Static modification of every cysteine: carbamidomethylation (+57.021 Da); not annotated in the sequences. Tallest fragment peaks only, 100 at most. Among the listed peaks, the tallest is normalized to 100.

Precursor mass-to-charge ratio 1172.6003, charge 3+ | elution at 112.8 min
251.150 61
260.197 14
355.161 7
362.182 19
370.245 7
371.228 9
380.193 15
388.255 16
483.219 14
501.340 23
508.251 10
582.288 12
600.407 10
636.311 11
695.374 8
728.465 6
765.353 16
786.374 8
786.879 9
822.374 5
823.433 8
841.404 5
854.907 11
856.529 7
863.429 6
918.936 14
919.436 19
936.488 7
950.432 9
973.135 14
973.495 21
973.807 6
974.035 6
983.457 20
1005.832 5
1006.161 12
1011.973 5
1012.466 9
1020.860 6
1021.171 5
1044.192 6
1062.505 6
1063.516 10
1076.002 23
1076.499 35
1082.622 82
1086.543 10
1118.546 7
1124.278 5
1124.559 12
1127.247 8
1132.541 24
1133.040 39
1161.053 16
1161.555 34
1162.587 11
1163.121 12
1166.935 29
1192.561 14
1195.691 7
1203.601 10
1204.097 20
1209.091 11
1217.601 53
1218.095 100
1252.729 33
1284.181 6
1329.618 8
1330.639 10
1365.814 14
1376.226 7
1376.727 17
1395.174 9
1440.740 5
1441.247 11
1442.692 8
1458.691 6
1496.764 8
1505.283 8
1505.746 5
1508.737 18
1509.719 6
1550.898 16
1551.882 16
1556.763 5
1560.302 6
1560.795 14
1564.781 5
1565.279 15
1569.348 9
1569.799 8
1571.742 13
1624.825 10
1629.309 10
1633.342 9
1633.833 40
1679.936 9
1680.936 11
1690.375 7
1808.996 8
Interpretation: HLEQQEGQLEHLEHQEGQLGLPEQQVLQLK
Confidence: 99%
Monoisotopic mass: 3514.7805 Da
Bond coverage: 26 of 29
Species: Homo sapiens
Fragment annotation: 251.150 (b2), 260.197 (y2), 355.161 (internal PEQ), 362.182 (b3-H2O), 370.245 (y3-H2O), 371.228 (y3-NH3), 380.193 (b3), 388.255 (y3), 483.219 (internal PEQQ), 501.340 (y4), 508.251 (b4), 582.288 (internal PEQQV), 600.407 (y5), 636.311 (b5), 695.374 (internal PEQQVL), 728.465 (y6), 765.353 (b6), 786.374 (b13++), 786.879 (b13++ iso1), 822.374 (b7), 854.907 (b14++), 856.529 (y7), 918.936 (b15++), 919.436 (b15++ iso1), 950.432 (b8), 983.457 (b16++), 1011.973 (b17++), 1012.466 (b17++ iso1), 1063.516 (b9), 1076.002 (b18++), 1076.499 (b18++ iso1), 1082.622 (y9), 1132.541 (b19++), 1133.040 (b19++ iso1), 1161.053 (b20++), 1161.555 (b20++ iso1), 1166.935 (p-NH3+++), 1192.561 (b10), 1209.091 (b21-NH3++), 1217.601 (b21++), 1218.095 (b21++ iso1), 1252.729 (y11), 1329.618 (b11), 1330.639 (b23++), 1365.814 (y12), 1376.226 (y24++), 1376.727 (y24++ iso1), 1440.740 (y25++), 1441.247 (y25++ iso1), 1442.692 (b12), 1458.691 (b25++), 1550.898 (y14), 1560.302 (y27-NH3++), 1560.795 (y27-NH3++ iso1), 1564.781 (b27++), 1565.279 (b27++ iso1), 1571.742 (b13), 1624.825 (y28-NH3++), 1633.342 (y28++), 1679.936 (y15), 1680.936 (y15 iso1)

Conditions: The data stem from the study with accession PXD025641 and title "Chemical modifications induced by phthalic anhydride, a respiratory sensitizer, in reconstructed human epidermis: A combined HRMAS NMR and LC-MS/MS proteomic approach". Sample species: Homo sapiens. Sample conditions: material: reconstructed human epidermis. Enzymatic digestion was performed using trypsin. Tandem mass spectra were obtained on Q Exactive HF.